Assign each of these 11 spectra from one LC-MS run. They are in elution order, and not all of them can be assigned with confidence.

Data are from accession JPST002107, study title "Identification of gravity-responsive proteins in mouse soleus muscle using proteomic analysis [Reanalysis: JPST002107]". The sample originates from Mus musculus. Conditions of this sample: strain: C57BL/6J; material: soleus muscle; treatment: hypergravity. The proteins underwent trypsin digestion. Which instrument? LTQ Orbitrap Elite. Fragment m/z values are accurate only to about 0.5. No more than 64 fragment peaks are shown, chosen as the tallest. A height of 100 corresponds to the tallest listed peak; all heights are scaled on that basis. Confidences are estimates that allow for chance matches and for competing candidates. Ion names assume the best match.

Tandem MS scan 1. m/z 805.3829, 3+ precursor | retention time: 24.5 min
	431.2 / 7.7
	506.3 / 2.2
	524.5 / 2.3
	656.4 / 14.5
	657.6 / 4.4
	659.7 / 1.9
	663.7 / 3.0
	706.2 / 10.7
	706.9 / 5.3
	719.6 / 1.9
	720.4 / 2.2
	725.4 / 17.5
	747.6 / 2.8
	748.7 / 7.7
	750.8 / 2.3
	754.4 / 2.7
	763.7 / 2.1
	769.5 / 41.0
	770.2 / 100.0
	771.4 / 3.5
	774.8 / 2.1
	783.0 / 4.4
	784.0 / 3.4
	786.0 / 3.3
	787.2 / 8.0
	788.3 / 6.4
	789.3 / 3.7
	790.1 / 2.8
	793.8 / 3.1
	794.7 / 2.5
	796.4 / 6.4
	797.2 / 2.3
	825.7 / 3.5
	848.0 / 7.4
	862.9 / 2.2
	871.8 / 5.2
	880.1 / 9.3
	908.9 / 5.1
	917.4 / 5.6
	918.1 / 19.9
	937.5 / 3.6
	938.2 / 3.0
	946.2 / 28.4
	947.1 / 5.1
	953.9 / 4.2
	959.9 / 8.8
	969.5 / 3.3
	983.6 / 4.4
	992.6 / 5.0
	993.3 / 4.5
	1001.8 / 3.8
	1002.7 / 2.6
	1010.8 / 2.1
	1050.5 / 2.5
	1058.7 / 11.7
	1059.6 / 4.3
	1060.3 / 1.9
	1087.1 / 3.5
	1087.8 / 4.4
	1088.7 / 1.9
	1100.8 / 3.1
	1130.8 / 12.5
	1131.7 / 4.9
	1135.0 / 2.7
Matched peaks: 431.2 [y4+]; 656.4 [y7+]; 946.2 [y21++]; 1058.7 [y23++]; 706.2 [y23+++]; 1087.1 [y24++]; 725.4 [y24+++]; 1130.8 [y25++]; 880.1 [b20++]; 506.3 [b6-H2O+]
Shortlist:
- GPSGPQGPSGPP(ox)GPKGNSGEPGAP(ox)GNK (35%)
- something unlisted (65%)

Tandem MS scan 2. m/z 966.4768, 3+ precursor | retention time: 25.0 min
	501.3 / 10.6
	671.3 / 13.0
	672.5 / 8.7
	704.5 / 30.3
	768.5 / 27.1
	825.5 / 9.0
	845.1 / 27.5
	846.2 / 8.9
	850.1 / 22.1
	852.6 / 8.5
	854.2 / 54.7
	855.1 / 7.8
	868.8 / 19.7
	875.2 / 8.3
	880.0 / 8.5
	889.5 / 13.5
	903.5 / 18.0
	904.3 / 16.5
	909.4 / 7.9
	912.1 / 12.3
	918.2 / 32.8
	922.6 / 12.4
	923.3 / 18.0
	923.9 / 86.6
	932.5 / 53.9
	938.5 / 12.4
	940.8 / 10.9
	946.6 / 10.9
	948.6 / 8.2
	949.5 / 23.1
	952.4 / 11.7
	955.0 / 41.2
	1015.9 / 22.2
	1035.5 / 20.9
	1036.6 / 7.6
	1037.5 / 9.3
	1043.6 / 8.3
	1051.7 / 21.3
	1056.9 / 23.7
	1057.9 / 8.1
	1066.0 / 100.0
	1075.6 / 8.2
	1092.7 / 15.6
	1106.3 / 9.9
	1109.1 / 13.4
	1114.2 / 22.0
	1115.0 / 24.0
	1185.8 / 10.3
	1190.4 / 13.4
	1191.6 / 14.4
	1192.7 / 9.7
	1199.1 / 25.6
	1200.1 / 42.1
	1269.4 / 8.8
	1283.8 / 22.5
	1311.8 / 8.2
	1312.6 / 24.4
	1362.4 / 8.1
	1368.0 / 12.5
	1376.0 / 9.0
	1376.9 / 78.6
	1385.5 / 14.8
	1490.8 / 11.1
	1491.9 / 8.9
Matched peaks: 501.3 [y5+]; 671.3 [y7+]; 768.5 [y8+]; 825.5 [y9+]; 938.5 [y10+]; 1035.5 [y11+]; 1092.7 [y12+]; 1191.6 [y13+]; 1490.8 [y16+]; 852.6 [y18++]; 1015.9 [y22++]; 923.9 [y30+++]; 704.5 [b15++]; 854.2 [b18++]; 903.5 [b19++]; 1114.2 [b24++]; 1199.1 [b26++]; 1311.8 [b29++]; 918.2 [b30+++]; 1075.6 [y12-NH3+]; 845.1 [b18-H2O++]; 923.3 [b20-H2O++]; 1190.4 [b26-H2O++]; 1036.6 [y11+ isotope]; 1192.7 [y13+ isotope]; 1491.9 [y16+ isotope]
Shortlist:
- EGGKGPRGETGPAGRP(ox)GEVGPP(ox)GPP(ox)GPAGEK (35%)
- something unlisted (65%)

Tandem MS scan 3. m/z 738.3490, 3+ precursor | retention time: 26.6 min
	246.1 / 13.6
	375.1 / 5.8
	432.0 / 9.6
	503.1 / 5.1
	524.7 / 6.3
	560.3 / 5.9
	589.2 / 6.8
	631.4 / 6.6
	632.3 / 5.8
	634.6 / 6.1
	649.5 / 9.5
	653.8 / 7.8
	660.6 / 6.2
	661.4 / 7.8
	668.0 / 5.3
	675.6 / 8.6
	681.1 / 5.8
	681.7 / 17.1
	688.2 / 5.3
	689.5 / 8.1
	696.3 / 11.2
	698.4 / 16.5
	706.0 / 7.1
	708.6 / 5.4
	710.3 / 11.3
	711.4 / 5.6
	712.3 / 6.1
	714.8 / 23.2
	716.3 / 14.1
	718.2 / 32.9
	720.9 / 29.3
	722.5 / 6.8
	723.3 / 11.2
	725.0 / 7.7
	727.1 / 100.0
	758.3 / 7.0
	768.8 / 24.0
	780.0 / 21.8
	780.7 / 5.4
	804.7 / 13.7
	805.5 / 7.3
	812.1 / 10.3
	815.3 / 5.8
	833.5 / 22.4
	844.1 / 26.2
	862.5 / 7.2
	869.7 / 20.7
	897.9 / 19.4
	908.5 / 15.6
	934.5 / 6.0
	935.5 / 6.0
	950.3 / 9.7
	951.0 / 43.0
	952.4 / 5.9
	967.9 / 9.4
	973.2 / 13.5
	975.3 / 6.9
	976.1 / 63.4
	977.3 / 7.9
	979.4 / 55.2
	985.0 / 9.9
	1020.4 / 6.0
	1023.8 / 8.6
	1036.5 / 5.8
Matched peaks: nothing assigned
Shortlist: unknown

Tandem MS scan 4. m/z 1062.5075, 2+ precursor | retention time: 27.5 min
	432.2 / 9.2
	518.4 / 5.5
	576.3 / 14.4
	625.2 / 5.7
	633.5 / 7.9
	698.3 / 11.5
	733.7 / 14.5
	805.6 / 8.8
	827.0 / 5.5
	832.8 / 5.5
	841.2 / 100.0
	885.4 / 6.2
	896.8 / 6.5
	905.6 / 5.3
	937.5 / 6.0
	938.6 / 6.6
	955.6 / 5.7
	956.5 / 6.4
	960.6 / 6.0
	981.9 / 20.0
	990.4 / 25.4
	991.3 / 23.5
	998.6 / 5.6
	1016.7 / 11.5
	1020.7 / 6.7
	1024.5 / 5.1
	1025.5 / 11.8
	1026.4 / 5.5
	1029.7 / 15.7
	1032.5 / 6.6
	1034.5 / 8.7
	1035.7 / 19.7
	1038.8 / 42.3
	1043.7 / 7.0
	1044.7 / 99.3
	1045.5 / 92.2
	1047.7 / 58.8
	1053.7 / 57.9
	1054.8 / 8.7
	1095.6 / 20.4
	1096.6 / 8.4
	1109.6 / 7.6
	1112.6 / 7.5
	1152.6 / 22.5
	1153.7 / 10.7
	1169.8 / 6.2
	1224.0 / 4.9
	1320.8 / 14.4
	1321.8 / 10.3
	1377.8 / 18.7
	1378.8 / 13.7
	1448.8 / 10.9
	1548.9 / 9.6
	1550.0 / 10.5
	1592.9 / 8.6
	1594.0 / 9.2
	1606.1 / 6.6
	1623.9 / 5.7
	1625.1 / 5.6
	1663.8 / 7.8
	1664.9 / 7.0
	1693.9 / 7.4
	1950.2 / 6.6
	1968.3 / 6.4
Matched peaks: 432.2 [y4+]; 576.3 [y6+]; 1112.6 [y11+]; 1169.8 [y12+]; 698.3 [y15++]; 733.7 [y16++]; 805.6 [y18++]; 841.2 [y19++]; 905.6 [y20++]; 990.4 [y22++]; 955.6 [b12+]; 1109.6 [b14+]; 1548.9 [b18+]; 885.4 [y9-NH3+]; 998.6 [y10-NH3+]; 1095.6 [y11-NH3+]; 1152.6 [y12-NH3+]; 1320.8 [y14-NH3+]; 1377.8 [y15-NH3+]; 1448.8 [y16-NH3+]; 1592.9 [y18-NH3+]; 1663.8 [y19-NH3+]; 937.5 [b12-H2O+]; 1053.7 [parent-H2O++]; 1096.6 [y11-NH3+ isotope]; 1153.7 [y12-NH3+ isotope]; 1321.8 [y14-NH3+ isotope]; 1378.8 [y15-NH3+ isotope]; 1550.0 [b18+ isotope]; 1594.0 [y18-NH3+ isotope]
Shortlist:
- GSP(ox)GEAGSAGPAGPP(ox)GLRGSP(ox)GSR (70%)
- something unlisted (30%)

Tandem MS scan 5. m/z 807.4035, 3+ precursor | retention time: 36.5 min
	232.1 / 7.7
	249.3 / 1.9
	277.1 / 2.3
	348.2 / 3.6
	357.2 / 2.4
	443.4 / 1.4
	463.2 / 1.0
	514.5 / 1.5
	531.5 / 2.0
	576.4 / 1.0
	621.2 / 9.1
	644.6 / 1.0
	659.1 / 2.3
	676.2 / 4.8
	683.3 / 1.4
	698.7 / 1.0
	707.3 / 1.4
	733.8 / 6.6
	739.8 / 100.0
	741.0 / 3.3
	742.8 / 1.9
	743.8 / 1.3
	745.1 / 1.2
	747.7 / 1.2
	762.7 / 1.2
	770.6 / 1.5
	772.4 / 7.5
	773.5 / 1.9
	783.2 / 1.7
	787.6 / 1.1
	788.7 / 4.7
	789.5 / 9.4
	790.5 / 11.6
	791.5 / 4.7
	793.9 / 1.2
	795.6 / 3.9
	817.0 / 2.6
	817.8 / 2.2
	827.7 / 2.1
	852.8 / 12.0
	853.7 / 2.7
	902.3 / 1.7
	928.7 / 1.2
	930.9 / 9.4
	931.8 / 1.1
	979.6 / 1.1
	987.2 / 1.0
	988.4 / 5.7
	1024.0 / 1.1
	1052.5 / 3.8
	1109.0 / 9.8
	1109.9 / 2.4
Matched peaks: 817.0 [y18++]; 852.8 [y19++]; 930.9 [y21++]; 621.2 [y21+++]; 988.4 [y22++]; 1109.0 [y25++]; 739.8 [y25+++]
Shortlist:
- GFP(ox)GADGVAGPKGPSGERGAP(ox)GPAGPK (35%)
- something unlisted (65%)

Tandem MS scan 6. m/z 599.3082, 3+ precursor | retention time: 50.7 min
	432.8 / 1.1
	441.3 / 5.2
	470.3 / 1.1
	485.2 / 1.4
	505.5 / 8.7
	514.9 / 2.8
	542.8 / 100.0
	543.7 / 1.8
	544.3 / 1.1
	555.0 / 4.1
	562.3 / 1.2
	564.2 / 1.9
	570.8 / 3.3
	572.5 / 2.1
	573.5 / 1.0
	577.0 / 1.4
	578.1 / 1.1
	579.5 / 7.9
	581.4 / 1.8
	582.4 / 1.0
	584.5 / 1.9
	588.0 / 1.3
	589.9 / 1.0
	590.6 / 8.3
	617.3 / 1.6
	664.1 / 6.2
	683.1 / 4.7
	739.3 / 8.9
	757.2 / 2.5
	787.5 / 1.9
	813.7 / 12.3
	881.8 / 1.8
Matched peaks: 505.5 [y10++]; 590.6 [y12++]; 664.1 [y13++]; 757.2 [y15++]; 813.7 [y16++]; 542.8 [y16+++]
Shortlist:
- GLP(ox)GEFGLP(ox)GPAGPRGER (35%)
- something unlisted (65%)

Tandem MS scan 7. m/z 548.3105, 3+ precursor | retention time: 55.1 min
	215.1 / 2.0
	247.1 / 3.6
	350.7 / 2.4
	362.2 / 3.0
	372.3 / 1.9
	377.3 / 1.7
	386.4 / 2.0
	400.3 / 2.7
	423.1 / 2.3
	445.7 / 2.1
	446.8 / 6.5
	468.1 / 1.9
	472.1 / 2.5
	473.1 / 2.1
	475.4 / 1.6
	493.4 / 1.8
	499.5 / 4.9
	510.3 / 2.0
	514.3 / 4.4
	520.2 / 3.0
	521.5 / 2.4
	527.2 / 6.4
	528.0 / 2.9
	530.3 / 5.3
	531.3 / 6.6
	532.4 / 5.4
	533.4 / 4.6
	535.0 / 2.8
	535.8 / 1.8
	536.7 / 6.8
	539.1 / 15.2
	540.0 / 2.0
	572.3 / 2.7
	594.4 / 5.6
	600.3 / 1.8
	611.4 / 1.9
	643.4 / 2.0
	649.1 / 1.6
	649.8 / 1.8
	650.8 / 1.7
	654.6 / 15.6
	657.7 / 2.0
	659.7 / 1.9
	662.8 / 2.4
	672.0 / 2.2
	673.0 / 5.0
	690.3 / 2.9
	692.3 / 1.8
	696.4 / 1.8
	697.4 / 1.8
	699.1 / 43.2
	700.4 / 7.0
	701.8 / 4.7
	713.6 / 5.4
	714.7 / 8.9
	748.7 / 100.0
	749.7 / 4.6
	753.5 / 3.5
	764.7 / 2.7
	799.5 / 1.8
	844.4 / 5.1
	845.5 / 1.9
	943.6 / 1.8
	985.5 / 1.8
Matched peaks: 247.1 [y2+]; 530.3 [y5+]; 844.4 [y7+]; 714.7 [y13++]; 572.3 [b6+]; 700.4 [b7+]; 350.7 [b7++]; 400.3 [b8++]; 699.1 [b13++]; 748.7 [b14++]; 845.5 [y7+ isotope]
Shortlist:
- KSGVTVQVWKPSVVE (99%)
Modifications: none
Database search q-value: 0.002

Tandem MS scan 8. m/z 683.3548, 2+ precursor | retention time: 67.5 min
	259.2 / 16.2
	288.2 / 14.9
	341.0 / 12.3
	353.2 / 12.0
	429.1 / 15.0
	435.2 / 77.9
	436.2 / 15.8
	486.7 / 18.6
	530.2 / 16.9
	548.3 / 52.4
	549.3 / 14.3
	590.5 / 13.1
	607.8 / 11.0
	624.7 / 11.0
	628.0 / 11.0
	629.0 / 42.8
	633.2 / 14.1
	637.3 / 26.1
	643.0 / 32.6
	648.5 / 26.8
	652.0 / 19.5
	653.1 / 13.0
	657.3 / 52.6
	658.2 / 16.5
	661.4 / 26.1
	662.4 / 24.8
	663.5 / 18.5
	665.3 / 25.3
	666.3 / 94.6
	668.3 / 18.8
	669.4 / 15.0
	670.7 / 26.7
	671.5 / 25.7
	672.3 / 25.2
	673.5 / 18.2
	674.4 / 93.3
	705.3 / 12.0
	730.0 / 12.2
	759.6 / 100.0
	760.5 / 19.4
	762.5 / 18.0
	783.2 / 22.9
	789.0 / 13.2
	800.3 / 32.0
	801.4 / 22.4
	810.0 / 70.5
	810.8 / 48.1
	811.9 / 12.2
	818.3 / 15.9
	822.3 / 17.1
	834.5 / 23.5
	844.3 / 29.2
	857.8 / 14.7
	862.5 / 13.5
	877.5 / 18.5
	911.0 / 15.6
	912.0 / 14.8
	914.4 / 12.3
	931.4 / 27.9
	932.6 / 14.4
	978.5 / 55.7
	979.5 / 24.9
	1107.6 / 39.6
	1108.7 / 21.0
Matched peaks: 288.2 [y2+]; 435.2 [y3+]; 548.3 [y4+]; 661.4 [y5+]; 762.5 [y6+]; 877.5 [y7+]; 978.5 [y8+]; 1107.6 [y9+]; 259.2 [b2+]; 705.3 [b6+]; 818.3 [b7+]; 931.4 [b8+]; 800.3 [b7-H2O+]; 914.4 [b8-NH3+]; 674.4 [parent-H2O++]; 436.2 [y3+ isotope]; 549.3 [y4+ isotope]; 932.6 [b8+ isotope]; 979.5 [y8+ isotope]; 1108.7 [y9+ isotope]
Shortlist:
- (cam)-NSETDTIIFIR (40%)
- NSE(cam)TDTIIFIR (5%)
- something unlisted (55%)

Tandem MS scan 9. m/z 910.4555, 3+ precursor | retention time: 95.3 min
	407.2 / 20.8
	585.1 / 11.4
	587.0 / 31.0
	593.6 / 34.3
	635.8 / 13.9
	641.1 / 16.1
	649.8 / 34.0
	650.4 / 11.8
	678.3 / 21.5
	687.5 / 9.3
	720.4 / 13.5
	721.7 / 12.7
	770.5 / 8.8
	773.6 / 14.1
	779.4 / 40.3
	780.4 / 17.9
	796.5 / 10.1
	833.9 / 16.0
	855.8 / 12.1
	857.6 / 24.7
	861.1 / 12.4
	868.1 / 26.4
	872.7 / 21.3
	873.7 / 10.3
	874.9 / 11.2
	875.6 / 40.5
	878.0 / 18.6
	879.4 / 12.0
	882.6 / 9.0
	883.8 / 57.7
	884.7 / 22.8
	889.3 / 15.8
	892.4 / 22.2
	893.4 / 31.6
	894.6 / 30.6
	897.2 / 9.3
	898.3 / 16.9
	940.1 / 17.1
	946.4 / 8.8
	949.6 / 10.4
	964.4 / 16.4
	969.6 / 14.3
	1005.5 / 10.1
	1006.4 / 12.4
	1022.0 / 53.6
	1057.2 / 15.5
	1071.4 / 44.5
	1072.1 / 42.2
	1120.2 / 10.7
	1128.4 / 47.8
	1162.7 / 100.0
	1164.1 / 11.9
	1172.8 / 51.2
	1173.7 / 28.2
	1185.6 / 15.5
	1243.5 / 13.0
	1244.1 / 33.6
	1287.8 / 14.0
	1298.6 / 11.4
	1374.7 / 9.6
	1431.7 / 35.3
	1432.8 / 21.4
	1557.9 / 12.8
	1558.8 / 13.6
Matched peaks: 407.2 [y3+]; 720.4 [y6+]; 1172.8 [y10+]; 587.0 [y10++]; 1287.8 [y11+]; 1374.7 [y12+]; 1431.7 [y13+]; 872.7 [y16++]; 857.6 [b6+]; 1185.6 [b9+]; 593.6 [b9++]; 1298.6 [b10+]; 649.8 [b10++]; 678.3 [b11++]; 1557.9 [b13+]; 779.4 [b13++]; 892.4 [b15++]; 1005.5 [b17++]; 770.5 [b13-H2O++]; 940.1 [b16-H2O++]; 1173.7 [y10+ isotope]; 1432.8 [y13+ isotope]; 1558.8 [b13+ isotope]
Shortlist:
- YYRSPW(kyn)EQAIGSDPELLEALYPK (80%)
- something unlisted (20%)

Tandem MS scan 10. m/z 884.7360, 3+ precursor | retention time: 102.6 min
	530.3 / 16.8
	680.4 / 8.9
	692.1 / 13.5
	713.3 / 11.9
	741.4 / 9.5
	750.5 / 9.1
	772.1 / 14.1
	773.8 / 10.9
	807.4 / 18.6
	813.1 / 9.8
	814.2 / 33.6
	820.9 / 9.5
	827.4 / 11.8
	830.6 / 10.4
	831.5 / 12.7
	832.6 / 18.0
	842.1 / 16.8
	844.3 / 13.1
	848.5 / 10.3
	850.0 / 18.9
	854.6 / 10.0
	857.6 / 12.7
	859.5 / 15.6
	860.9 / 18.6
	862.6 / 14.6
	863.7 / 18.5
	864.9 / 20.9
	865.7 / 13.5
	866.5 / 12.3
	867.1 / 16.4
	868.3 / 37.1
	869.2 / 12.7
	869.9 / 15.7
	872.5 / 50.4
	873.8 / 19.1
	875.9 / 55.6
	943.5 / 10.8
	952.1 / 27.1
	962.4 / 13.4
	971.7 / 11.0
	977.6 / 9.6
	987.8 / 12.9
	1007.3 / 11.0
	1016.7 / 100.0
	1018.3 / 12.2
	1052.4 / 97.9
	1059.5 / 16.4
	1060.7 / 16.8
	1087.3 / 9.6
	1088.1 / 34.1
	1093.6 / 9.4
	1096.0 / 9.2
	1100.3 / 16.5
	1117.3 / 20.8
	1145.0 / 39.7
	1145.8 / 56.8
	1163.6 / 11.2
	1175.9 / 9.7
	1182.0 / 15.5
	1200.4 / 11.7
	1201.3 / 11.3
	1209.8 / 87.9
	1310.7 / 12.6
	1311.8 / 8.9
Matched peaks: 962.4 [y8+]; 1059.5 [y9+]; 814.2 [y13++]; 952.1 [y15++]; 1016.7 [y16++]; 1052.4 [y17++]; 1145.0 [y19++]; 1209.8 [y20++]; 750.5 [b7+]
Shortlist:
- AYEDAAEEFH(cam)PYIPFFATFDSK (25%)
- something unlisted (75%)

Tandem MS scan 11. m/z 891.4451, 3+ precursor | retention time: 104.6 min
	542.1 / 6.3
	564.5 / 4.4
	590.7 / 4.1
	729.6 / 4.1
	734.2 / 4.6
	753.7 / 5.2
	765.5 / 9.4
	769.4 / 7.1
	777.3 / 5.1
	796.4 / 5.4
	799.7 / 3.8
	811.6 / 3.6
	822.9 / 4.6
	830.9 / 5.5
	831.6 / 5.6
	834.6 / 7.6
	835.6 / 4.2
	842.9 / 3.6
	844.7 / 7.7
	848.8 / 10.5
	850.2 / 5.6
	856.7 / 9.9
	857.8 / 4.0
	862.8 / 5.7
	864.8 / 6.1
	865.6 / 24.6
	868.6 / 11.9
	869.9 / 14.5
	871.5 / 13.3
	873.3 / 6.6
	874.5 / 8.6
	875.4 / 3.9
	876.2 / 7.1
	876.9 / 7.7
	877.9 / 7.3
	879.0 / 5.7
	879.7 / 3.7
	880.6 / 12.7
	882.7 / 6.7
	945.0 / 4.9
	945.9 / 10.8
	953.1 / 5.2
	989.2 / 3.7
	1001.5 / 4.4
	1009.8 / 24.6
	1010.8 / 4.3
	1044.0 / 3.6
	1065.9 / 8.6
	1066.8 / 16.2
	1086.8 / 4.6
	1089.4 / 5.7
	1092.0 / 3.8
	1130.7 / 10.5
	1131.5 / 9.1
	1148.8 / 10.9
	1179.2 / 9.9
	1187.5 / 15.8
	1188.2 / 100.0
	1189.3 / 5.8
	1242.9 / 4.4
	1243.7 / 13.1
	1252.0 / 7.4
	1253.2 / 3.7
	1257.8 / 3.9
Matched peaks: 765.5 [y15++]; 830.9 [y16++]; 945.0 [y18++]; 1009.8 [y19++]; 1065.9 [y20++]; 1130.7 [y21++]; 1187.5 [y22++]; 871.5 [b14++ or a7+]
Shortlist:
- (cam)-LQNEIEDLMVDVERSNAAAAALDK (35%)
- something unlisted (65%)